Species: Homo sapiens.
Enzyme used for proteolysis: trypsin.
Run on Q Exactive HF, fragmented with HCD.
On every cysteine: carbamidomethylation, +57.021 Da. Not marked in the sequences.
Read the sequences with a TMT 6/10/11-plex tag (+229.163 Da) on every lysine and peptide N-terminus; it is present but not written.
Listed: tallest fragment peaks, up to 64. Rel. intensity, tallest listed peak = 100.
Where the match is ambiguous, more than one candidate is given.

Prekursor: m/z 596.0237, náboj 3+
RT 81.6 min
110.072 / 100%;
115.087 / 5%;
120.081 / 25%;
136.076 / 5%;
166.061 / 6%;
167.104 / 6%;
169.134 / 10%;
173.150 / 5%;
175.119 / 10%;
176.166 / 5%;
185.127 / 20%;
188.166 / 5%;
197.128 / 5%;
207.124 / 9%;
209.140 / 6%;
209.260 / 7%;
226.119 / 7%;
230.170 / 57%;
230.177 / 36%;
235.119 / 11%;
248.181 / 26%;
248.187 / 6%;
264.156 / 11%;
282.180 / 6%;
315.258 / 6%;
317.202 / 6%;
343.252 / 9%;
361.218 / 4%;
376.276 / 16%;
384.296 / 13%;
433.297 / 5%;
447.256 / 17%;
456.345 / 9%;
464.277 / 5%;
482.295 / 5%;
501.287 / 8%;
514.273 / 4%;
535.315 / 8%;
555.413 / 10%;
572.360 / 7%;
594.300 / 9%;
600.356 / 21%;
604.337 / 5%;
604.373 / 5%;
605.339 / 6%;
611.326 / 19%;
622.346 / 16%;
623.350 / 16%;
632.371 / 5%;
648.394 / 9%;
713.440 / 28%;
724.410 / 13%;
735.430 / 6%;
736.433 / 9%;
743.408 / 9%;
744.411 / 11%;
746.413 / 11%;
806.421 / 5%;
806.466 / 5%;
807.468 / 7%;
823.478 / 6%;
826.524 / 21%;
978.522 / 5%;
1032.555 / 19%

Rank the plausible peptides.
SPSVLLHVLPPQNR [99%]

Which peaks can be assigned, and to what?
{"imm. H": 110.072, "y1": 175.119, "cleaved tag": 230.170, "b1": 317.202, "b7^2": 482.295, "b3": 501.287, "y4": 514.273, "a4": 572.360, "y5-NH3": 594.300, "b4": 600.356, "y5": 611.326, "b5": 713.440, "y6": 724.410, "y13^2": 735.430, "y7": 823.478, "b6": 826.524}